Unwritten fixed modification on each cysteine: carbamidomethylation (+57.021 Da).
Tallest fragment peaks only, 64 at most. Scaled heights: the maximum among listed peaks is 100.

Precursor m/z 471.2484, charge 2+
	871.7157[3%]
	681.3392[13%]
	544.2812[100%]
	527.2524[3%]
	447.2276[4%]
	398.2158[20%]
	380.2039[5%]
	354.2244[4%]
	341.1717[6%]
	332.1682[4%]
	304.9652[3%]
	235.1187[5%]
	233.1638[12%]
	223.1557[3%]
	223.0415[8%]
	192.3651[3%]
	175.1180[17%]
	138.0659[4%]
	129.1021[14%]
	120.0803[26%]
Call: FLHPGSQR (99%)
PTMs: none
Assignments:
120.0803 → imm F
175.1180 → y1
233.1638 → a2
235.1187 → int. HP
332.1682 → y6-H2O^2
341.1717 → y6^2
380.2039 → b3-H2O
398.2158 → b3
447.2276 → y4
527.2524 → y5-NH3
544.2812 → y5
681.3392 → y6

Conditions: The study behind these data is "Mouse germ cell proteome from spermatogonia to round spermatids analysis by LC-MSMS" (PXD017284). The origin of the sample is Mus musculus. Sample conditions: material: male germ cells; fraction: fraction 5. Digestion protease: trypsin. Fragment spectra were generated by HCD and measured on Q Exactive HF.